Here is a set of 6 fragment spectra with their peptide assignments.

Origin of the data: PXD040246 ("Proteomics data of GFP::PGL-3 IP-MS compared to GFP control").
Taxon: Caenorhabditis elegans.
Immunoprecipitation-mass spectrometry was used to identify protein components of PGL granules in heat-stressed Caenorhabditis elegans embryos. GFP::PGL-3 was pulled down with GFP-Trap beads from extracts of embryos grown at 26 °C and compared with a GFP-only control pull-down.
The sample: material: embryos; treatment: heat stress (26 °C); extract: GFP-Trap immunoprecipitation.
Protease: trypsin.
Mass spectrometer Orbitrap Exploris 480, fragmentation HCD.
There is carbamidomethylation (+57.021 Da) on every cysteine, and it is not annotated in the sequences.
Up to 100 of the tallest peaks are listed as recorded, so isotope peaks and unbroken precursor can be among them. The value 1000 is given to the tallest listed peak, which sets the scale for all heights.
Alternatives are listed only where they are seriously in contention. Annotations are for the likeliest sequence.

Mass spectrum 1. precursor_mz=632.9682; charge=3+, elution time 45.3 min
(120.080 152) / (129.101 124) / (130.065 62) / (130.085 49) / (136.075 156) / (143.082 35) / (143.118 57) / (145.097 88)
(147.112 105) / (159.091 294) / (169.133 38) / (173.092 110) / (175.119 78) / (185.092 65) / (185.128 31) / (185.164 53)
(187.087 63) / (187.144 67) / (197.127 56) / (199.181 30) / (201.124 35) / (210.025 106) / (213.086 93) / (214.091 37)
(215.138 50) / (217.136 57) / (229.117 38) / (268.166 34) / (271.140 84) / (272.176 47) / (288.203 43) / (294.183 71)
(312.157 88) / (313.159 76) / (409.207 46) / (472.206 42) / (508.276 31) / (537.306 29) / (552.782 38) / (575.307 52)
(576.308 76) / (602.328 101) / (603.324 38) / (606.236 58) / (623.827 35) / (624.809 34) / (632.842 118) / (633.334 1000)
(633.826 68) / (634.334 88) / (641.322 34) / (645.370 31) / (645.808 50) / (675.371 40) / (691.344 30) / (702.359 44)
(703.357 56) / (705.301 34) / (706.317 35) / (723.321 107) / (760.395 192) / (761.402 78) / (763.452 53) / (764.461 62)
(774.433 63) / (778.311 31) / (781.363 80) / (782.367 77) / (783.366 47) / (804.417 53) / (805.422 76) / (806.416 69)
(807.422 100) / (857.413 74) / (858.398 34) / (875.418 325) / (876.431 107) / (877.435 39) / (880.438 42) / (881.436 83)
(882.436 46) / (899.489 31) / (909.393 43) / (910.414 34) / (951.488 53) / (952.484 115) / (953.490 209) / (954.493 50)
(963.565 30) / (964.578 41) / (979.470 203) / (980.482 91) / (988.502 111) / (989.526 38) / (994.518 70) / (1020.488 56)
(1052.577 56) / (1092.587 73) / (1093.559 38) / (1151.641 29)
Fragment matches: 136.08 imm. Y, 159.09 imm. W, 175.12 y1+, 288.20 y2+, 602.33 y5+, 606.24 b5-H2O+, 705.30 b6-H2O+, 723.32 b6+, 760.40 y7+, 761.40 y7+ 13C, 857.41 y8-H2O+, 858.40 y8-NH3+, 875.42 y8+, 909.39 b7+, 988.50 y9+
Top hit: CQATYVWIDGTGEQLR
Estimated confidence: 99%
Lower-ranked matches: none
Modified residues: only the fixed ones

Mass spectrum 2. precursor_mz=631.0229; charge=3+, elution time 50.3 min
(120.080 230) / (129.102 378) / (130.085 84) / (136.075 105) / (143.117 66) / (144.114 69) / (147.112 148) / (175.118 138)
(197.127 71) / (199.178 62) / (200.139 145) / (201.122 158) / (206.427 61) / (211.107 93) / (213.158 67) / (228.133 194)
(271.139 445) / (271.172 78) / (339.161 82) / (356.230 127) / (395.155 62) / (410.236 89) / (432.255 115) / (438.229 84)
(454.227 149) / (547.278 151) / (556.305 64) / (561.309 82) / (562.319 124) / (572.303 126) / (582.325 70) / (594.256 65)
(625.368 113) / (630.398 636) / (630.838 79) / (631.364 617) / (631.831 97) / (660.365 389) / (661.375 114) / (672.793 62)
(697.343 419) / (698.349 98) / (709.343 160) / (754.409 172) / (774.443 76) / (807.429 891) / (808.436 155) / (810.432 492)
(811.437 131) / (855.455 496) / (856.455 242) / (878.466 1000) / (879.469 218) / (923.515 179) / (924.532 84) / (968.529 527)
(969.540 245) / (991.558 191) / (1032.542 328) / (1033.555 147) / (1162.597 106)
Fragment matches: 129.10 y1-H2O+, 130.09 y1-NH3+, 147.11 y1+, 201.12 a2+, 211.11 b2-H2O+, 454.23 int. PENL, 625.37 y5+, 697.34 b6+, 698.35 b6+ 13C, 754.41 y6+, 807.43 b14-H2O++, 810.43 b7+, 811.44 b7+ 13C, 855.46 y7+, 856.46 y7+ 13C, 923.52 b8+, 968.53 y8+, 969.54 y8+ 13C
Top hit: DLKPENLLLTEDLHLK
Estimated confidence: 90%
Lower-ranked matches: none
Modified residues: none

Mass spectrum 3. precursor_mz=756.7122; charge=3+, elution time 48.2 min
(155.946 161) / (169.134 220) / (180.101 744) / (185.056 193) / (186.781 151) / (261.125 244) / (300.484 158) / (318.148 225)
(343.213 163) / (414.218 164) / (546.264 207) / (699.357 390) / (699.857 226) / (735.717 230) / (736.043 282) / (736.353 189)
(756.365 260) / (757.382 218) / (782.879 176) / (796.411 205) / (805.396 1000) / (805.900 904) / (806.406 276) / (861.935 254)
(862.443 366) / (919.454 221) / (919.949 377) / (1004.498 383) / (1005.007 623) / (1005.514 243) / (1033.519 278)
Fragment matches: 261.13 b2+, 318.15 b3+, 343.21 y3+, 546.26 b5+, 699.36 y13++, 699.86 y13++ 13C, 805.40 y15++, 805.90 y15++ 13C, 806.41 y15++ 13C2, 861.94 y16++, 862.44 y16++ 13C, 919.45 y17++, 919.95 y17++ 13C, 1004.50 y19++, 1005.01 y19++ 13C, 1005.51 y19++ 13C2, 1033.52 y9+
Top hit: IM(ox)GLDLPDGGHLTHGFFTPAR
Estimated confidence: 90%
Lower-ranked matches: none
Modified residues: oxidation on M2

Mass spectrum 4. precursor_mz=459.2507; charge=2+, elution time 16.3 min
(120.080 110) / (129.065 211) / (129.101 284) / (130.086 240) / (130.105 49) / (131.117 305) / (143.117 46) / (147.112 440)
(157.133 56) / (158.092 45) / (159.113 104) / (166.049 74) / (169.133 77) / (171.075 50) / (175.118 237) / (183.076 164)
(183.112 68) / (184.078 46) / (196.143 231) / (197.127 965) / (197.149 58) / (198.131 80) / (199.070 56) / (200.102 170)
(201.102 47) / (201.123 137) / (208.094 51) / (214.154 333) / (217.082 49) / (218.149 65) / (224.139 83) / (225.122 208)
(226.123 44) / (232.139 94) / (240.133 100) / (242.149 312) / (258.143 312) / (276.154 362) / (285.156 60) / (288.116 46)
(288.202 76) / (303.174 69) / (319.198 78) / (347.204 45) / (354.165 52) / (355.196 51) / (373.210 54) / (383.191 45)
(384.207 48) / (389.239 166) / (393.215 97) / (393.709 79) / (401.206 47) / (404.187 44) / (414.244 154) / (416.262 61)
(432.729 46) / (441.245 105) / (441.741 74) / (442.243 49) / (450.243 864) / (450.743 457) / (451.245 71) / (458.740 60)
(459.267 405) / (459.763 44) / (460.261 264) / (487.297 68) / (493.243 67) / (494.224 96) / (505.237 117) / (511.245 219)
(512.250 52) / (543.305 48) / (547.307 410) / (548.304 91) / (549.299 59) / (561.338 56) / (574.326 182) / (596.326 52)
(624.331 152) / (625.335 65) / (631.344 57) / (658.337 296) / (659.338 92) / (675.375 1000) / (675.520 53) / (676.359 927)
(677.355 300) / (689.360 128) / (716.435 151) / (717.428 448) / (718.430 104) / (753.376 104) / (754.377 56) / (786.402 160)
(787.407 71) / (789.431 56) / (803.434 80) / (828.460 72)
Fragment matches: 129.10 y1-H2O+, 130.09 y1-NH3+, 130.11 y1-H2O+ 13C, 147.11 y1+, 214.15 a2+, 224.14 b2-H2O+, 225.12 b2-NH3+, 226.12 b2-NH3+ 13C, 242.15 b2+, 258.14 y2-H2O+, 276.15 y2+, 288.12 int. ESA, 354.17 b3-NH3+, 389.24 y3+, 450.24 prec-H2O++, 450.74 prec-H2O++ 13C, 451.25 prec-H2O++ 13C2, 511.25 b5-H2O+, 512.25 b5-H2O+ 13C, 547.31 y5+, 624.33 b6-H2O+, 625.34 b6-H2O+ 13C, 658.34 y6-H2O+, 659.34 y6-H2O+ 13C, 753.38 b7-H2O+, 754.38 b7-H2O+ 13C, 789.43 y7+
Top hit: QIESAIEK
Estimated confidence: 99%
Lower-ranked matches: none
Modified residues: none

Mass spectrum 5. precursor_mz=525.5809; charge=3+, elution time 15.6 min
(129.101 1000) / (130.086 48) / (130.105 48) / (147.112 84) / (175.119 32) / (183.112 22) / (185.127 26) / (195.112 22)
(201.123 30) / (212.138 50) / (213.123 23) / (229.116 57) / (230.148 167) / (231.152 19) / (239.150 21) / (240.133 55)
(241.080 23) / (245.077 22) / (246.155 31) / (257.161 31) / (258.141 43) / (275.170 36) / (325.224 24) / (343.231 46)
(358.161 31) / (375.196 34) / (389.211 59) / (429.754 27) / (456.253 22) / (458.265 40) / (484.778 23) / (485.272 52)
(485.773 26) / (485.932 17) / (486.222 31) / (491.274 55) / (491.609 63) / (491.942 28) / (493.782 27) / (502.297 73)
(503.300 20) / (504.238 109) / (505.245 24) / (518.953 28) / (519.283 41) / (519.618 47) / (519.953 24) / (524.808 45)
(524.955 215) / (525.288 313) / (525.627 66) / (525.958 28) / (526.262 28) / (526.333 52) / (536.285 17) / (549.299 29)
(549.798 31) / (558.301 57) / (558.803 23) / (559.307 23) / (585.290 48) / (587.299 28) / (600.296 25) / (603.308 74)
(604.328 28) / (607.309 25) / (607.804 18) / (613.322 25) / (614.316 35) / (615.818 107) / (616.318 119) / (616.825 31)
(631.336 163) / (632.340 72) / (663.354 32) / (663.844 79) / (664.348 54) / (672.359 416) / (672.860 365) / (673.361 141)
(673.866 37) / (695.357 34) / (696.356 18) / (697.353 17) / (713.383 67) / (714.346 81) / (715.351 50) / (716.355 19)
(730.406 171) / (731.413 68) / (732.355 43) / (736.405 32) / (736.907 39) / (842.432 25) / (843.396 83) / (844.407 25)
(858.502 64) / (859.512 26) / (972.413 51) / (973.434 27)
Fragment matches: 175.12 y1+, 246.16 y2+, 358.16 y6-NH3++, 375.20 y3+, 456.25 b4+, 486.22 y4-H2O+, 504.24 y4+, 505.25 y4+ 13C, 585.29 b5+, 603.31 y5+, 714.35 b6+, 715.35 b6+ 13C, 716.36 b6+ 13C2, 732.36 y6+, 843.40 b7+, 972.41 b8+
Top hit: ARVEEEEEVEEAR
Estimated confidence: 90%
Lower-ranked matches: none
Modified residues: none

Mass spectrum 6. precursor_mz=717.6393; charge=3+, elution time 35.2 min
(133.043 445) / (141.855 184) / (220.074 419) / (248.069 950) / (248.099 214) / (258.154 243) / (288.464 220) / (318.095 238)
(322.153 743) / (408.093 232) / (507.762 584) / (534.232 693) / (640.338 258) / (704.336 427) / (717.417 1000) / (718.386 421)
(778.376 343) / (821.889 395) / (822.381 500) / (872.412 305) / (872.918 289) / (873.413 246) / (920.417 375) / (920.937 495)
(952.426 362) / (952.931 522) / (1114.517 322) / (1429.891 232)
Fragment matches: 133.04 imm. C(cam), 220.07 a2+, 248.07 b2+, 258.15 y2-CH4SO+, 322.15 y2+, 408.09 b3+, 534.23 y4+, 640.34 y6-CH4SO+, 704.34 y6+, 778.38 y13++, 821.89 y14++, 872.41 y15++, 872.92 y15++ 13C, 873.41 y15++ 13C2, 952.43 y16++, 952.93 y16++ 13C, 1114.52 y9+
Top hit: SCCTSVNEVICHGIPDM(ox)R
Estimated confidence: 90%
Lower-ranked matches: none
Modified residues: oxidation on M17